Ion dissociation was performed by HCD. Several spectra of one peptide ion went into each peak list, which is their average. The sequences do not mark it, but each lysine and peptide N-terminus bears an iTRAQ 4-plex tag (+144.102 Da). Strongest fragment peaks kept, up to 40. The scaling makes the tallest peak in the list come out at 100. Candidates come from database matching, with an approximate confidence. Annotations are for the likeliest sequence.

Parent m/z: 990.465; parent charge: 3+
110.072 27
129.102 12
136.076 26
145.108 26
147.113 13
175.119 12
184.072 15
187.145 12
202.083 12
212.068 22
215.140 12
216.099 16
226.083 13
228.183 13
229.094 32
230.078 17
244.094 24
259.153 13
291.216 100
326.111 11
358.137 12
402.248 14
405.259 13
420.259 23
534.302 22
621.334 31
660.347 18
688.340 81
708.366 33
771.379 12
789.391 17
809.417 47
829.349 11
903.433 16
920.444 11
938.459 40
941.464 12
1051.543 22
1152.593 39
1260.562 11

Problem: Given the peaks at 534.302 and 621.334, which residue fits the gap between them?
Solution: Between the peaks lies a gap of 87.032, matching serine (S), for which the residue mass is 87.032.

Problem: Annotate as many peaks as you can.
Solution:
291.216,y1
420.259,y2
534.302,y3
621.334,y4
708.366,y5
809.417,y6
938.459,y7
1051.543,y8
1152.593,y9
688.340,b5
789.391,b6
903.433,b7
1260.562,b10
402.248,y2-H2O
920.444,y7-H2O
771.379,b6-H2O
660.347,a5
184.072,int SN-H2O
187.145,int IT-CO
202.083,int SN
215.140,int IT
216.099,int TN
226.083,int NE-H2O
229.094,int NN
244.094,int NE
358.137,int NNE
145.108,cleaved tag

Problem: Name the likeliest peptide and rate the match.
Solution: DTNNVTNNNESNQDITLETSSNEK - near certain, 99%

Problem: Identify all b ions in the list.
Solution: b5, b6, b7 and b10.

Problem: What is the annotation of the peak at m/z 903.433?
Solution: You are looking at b7 at m/z 903.433, which corresponds to the first 7 residues (DTNNVTN), charge 1+.

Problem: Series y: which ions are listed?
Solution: y1, y2, y3, y4, y5, y6, y7, y8 and y9.